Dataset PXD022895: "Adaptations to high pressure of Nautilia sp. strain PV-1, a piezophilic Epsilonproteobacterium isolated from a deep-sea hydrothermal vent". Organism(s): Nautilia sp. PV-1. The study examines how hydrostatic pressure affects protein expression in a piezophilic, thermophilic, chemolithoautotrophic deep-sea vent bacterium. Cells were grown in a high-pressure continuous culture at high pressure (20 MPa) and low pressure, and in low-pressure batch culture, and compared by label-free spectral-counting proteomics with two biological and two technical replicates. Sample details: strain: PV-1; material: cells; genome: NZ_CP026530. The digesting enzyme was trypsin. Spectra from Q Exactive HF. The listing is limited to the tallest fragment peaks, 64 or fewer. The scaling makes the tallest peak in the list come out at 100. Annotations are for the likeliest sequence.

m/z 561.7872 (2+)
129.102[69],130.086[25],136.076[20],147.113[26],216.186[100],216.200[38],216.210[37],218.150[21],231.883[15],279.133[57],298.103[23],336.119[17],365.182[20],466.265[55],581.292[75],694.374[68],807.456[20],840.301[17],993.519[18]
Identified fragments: 129.102 -> y1-H2O, 130.086 -> y1-NH3, 136.076 -> immonium Y, 147.113 -> y1, 298.103 -> b3-H2O, 336.119 -> internal DYG, 466.265 -> y4, 581.292 -> y5, 694.374 -> y6, 807.456 -> y7, 993.519 -> y9
Rank 1: EGELLDYGVK
Posterior probability: 99%
Alternatives: none found
Mods: none
Chemical formula: C50H79N11O18
Error: -0.5 ppm
Share of listed intensity explained: 58%
Backbone bonds with an ion: 6 of 9
Source protein: Protein RecA (recA, B9L7U2)
Position in protein: 271-280
Neutral mass: 1121.560 Da
Residues whose order the peaks leave open: G2-E3, Y7-V9